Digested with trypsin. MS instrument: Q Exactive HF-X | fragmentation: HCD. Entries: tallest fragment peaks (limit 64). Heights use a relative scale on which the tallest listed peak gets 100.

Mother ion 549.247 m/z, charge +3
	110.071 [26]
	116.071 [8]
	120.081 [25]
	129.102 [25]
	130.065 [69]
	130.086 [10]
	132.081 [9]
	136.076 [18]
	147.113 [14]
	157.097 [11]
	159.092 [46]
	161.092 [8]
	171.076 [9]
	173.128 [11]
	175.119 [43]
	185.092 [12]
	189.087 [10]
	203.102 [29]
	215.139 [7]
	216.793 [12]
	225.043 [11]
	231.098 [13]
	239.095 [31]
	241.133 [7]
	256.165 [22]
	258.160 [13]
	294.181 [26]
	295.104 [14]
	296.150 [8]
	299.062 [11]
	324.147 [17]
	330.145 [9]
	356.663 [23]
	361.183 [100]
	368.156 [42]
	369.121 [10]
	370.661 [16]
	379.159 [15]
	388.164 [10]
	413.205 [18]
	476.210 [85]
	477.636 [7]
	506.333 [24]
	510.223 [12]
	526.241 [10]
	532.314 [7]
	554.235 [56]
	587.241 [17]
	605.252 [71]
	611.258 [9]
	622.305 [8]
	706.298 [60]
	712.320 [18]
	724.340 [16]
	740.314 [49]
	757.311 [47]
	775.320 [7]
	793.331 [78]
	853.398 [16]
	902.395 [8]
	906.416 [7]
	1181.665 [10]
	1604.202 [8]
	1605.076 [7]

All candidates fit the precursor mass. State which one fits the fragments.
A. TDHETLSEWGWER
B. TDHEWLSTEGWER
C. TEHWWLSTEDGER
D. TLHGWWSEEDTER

C = TEHWWLSTEDGER. b and y ions that find a matching peak: 1 for A, 1 for B, 13 for C and 2 for D.

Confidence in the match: 99%
Fragment matches: 110.07 [Imm-H], 159.09 [Imm-W], 161.09 [int ST-CO], 171.08 [int ST-H2O], 175.12 [y1], 189.09 [int ST], 203.10 [a2], 231.10 [b2], 296.15 [int HW-CO], 324.15 [int HW], 361.18 [y3], 368.16 [b3], 370.66 [b5²⁺], 388.16 [y7-H2O²⁺], 476.21 [y4], 510.22 [int HWW], 526.24 [a4], 554.24 [b4], 587.24 [y5-H2O], 605.25 [y5], 706.30 [y6], 712.32 [a5], 740.31 [b5], 775.32 [y7-H2O], 793.33 [y7], 853.40 [b6], 906.42 [y8]